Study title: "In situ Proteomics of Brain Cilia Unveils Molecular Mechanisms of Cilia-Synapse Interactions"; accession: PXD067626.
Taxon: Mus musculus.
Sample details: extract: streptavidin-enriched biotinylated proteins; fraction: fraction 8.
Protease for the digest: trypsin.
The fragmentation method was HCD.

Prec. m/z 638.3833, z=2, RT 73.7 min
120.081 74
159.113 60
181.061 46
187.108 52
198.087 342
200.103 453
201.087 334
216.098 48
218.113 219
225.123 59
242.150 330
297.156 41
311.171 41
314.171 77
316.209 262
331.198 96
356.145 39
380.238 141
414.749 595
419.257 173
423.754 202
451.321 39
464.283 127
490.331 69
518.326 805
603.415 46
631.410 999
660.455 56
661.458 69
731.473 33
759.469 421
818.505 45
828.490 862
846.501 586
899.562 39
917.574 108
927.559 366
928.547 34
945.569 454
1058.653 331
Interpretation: (+304.21)-NVIQSVLQA
Match confidence: 99%
Monoisotopic mass: 1274.7519 Da | Backbone bonds with an ion: 7 of 8 | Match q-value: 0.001 | Protein match: Cytoplasmic FMR1-interacting protein 1 (Cyfip1, Q7TMB8) | Protein positions: 505-513 | Observed mass: 1274.752 Da | Termini: one end was not made by the enzyme | Residues the ladder does not order: Q8-A9
Identified fragments: 159.113 int SV-CO; 187.108 int SV; 198.087 int QS-H2O; 200.103 y2-H2O; 201.087 y2-NH3; 216.098 int QS; 218.113 y2; 242.150 int IQ; 314.171 y3-NH3; 331.198 y3; 419.257 b1; 490.331 a2; 518.326 b2; 603.415 a3; 631.410 b3; 731.473 a4; 759.469 b4; 818.505 a5; 828.490 b5-H2O; 846.501 b5; 917.574 a6; 927.559 b6-H2O; 928.547 b6-NH3; 945.569 b6; 1058.653 b7